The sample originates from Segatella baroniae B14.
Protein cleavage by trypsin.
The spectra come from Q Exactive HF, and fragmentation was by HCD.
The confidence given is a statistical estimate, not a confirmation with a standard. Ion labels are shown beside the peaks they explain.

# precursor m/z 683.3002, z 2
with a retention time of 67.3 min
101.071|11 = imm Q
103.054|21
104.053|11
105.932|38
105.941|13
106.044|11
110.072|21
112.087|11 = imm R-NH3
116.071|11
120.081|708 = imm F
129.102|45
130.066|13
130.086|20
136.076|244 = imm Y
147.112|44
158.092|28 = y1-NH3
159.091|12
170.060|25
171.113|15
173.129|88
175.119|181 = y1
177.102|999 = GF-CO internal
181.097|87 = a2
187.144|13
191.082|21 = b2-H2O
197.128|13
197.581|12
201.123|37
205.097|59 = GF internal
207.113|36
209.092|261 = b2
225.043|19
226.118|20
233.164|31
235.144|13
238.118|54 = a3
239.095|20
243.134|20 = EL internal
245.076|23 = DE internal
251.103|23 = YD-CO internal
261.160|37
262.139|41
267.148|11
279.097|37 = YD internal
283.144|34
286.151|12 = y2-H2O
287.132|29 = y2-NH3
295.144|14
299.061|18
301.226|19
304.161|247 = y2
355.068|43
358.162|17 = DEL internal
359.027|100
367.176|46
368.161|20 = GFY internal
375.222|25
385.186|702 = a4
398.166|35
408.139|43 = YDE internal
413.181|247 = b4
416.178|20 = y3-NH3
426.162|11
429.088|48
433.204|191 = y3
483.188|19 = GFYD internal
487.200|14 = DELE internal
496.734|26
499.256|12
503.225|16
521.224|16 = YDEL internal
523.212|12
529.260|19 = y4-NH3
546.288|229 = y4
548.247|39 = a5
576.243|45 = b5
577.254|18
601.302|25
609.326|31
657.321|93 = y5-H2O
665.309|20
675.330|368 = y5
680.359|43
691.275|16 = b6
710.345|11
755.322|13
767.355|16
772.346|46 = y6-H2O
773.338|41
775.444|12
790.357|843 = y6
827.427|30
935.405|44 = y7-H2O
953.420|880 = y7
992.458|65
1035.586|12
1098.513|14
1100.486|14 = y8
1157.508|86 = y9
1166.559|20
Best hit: [-17.0265]-QPGFYDELEER
Confidence: high, 99%
Molecular formula: C61H84N14O22; Precursor mass error: -1.9 ppm; Share of listed intensity explained: 82%; From protein: Glutamate-1-semialdehyde 2,1-aminomutase (hemL, D8DTV2); Measured neutral mass: 1364.586 Da